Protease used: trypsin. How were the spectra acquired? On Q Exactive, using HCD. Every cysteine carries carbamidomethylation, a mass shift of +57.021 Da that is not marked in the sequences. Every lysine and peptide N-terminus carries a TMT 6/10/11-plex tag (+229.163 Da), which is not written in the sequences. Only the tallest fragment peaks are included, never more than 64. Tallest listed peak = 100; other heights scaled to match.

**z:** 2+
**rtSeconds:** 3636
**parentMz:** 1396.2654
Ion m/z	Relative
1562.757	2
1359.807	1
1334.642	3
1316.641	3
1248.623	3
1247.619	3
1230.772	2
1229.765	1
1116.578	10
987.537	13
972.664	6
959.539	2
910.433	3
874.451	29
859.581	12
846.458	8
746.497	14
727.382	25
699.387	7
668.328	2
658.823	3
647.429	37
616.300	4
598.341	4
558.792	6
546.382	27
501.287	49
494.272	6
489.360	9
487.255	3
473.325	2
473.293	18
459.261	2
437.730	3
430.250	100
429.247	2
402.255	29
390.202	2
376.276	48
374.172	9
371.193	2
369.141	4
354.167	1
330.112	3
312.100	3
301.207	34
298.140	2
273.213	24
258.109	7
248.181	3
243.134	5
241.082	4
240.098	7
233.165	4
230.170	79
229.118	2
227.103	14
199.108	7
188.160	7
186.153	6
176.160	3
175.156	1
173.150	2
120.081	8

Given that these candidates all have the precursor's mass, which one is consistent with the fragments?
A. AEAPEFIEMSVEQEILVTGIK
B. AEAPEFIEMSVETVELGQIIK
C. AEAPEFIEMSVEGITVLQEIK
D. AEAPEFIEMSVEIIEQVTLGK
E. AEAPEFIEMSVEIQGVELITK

(A)
Matching b and y ions: 20 for A, 15 for B, 15 for C, 17 for D and 14 for E.

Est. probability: 99%
Labelled peaks: y1 at 376.276 | y2 at 489.360 | y3 at 546.382 | y4 at 647.429 | y5 at 746.497 | y6 at 859.581 | y7 at 972.664 | y9 at 1229.765 | y15 2+ at 959.539 | b1 at 301.207 | b2 at 430.250 | b3 at 501.287 | b4 at 598.341 | b5 at 727.382 | b6 at 874.451 | b7 at 987.537 | b8 at 1116.578 | b9 at 1247.619 | b10 at 1334.642 | b12 at 1562.757 | b10-H2O at 1316.641 | a1 at 273.213 | a2 at 402.255 | a3 at 473.293 | a5 at 699.387 | a6 at 846.458 | int(PE-CO) at 199.108 | int(PE) at 227.103 | int(VE) at 229.118 | int(EQ-H2O) at 240.098 | int(IE) at 243.134 | int(EQ) at 258.109 | int(EAP) at 298.140 | int(QEI) at 371.193 | int(PEF) at 374.172 | int(EFI) at 390.202 | int(PEFI) at 487.255 | int(PEFIE) at 616.300 | imm F at 120.081 | tag ion at 230.170 | y9 isotope at 1230.772 | b9 isotope at 1248.623